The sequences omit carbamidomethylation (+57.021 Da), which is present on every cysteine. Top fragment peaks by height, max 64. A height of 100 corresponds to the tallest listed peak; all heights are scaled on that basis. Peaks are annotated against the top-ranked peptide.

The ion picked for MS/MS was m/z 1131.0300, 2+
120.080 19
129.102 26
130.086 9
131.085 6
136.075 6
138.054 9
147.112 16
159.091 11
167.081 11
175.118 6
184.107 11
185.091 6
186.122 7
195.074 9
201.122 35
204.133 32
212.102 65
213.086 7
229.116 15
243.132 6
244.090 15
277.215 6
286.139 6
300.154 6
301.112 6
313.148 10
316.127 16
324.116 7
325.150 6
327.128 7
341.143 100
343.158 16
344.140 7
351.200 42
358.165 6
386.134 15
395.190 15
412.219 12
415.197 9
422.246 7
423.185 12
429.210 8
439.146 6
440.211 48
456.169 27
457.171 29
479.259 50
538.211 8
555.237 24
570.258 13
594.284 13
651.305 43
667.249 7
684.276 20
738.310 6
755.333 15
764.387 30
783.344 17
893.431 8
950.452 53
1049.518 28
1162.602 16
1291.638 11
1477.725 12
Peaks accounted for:
| m/z | ion |
|---|---|
| 147.11 | y1 +K |
| 204.13 | y2 +G |
| 351.20 | y3 +F |
| 479.26 | y5 +GA |
| 594.28 | y6 +D |
| 651.31 | y7 +G |
| 764.39 | y8 +L |
| 893.43 | y9 +E |
| 950.45 | y10 +G |
| 1049.52 | y11 +V |
| 1162.60 | y12 +I |
| 1291.64 | y13 +E |
| 1477.73 | y14 +W |
| 229.12 | b2 +DL |
| 344.14 | b3 +D |
| 555.24 | b5 +PN |
| 684.28 | b6 +E |
| 783.34 | b7 +V |
| 129.10 | y1-H2O |
| 130.09 | y1-NH3 |
| 186.12 | y2-H2O |
| 423.19 | b4-H2O |
| 538.21 | b5-NH3 |
| 667.25 | b6-NH3 |
| 201.12 | a2 |
| 184.11 | int(PN-CO) |
| 185.09 | int(DP-CO) |
| 212.10 | int(PN) |
| 213.09 | int(DP) |
| 243.13 | int(EI) |
| 244.09 | int(NE) |
| 286.14 | int(VGE) |
| 300.15 | int(GEL) |
| 301.11 | int(GDGA) |
| 316.13 | int(WE) |
| 325.15 | int(NEV-H2O) |
| 327.13 | int(DPN) |
| 341.14 | int(PNE) |
| 343.16 | int(NEV) |
| 415.20 | int(EVW) |
| 429.21 | int(WEI) |
| 440.21 | int(LDPN) |
| 456.17 | int(DPNE) |
| 755.33 | int(PNEVWE) |
| 120.08 | imm(F) |
| 159.09 | imm(W) |
What it could be:
1. DLDPNEVWEIVGELGDGAFGK with an M+1 precursor, 90%
Matched intensity: 84%
Bonds covered: 17 of 20
Protein match: Serine/threonine-protein kinase 10 (STK10, O94804)
Location: 29-49
Organism: Homo sapiens
Neutral mass: 2260.045 Da (M+1 peak)

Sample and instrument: organism=Homo sapiens. The sample: material: peripheral blood mononuclear cells; treatment: inflammatory stimulation; extract: nuclear proteins; method: Q Exactive LC-MS/MS. The peptides result from digestion with trypsin. MS2 fragmentation method: HCD.